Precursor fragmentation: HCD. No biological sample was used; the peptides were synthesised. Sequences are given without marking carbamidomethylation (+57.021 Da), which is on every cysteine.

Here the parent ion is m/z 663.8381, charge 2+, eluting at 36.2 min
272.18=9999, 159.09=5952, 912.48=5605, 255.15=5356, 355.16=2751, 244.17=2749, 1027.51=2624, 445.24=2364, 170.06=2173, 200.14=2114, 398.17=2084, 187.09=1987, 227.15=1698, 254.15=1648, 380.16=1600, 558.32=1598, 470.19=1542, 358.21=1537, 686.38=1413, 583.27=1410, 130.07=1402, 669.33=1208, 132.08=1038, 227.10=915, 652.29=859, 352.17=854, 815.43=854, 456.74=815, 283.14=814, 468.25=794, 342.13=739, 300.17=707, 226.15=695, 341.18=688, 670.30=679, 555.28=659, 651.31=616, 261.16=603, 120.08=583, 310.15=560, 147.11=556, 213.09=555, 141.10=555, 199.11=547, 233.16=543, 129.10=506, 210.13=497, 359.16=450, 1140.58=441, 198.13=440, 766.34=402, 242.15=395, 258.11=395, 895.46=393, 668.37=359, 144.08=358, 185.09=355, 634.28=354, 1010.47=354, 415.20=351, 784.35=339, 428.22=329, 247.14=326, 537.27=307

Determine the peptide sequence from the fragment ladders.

The 2+ precursor ion, m/z 663.8381, has neutral mass 1325.662 Da.

The y series is read from the C-terminus and starts from water plus a proton (19.018):
y1 147.11: +128.09 = K
y2 244.17: +97.06 = P
y3 358.21: +114.04 = N
y4 445.24: +87.03 = S
y5 558.32: +113.08 = L/I
y6 686.38: +128.06 = Q
y7 815.43: +129.05 = E
y8 912.48: +97.05 = P
y9 1027.51: +115.03 = D
The whole peptide (MH+) lies 299.16 above the last y ion, matching a gap that may be L/I + W (this step gives no order)

We read the b series from the N-terminus, starting from a proton (1.007):
b2 300.17: +299.16 = a gap that may be L/I + W (this step gives no order)
b3 415.20: +115.03 = D

Combined: [299.16]DPEQLSNPK. These steps give only the mass of each gap. L = Leu or Ile.

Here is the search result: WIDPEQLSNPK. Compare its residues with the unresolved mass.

The gap of 299.16 is WI, calculated 299.163.
Calculated mass 1325.662 Da; observed 1325.662 Da.

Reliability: near certain
Ions assigned: 272.18 -> a2, 159.09 -> imm. W, 912.48 -> y8, 355.16 -> internal PEQ, 244.17 -> y2, 1027.51 -> y9, 445.24 -> y4, 558.32 -> y5, 470.19 -> internal DPEQ, 358.21 -> y3, 686.38 -> y6, 227.10 -> internal PE, 815.43 -> y7, 456.74 -> y8++, 468.25 -> internal PEQL, 342.13 -> internal DPE, 300.17 -> b2, 226.15 -> y2-H2O, 341.18 -> y3-NH3, 555.28 -> internal PEQLS, 147.11 -> y1, 213.09 -> internal DP, 199.11 -> internal PE-CO, 129.10 -> y1-H2O, 242.15 -> internal QL, 258.11 -> internal EQ, 895.46 -> y8-NH3, 668.37 -> y6-H2O, 185.09 -> internal DP-CO, 1010.47 -> y9-NH3, 415.20 -> b3, 428.22 -> y4-NH3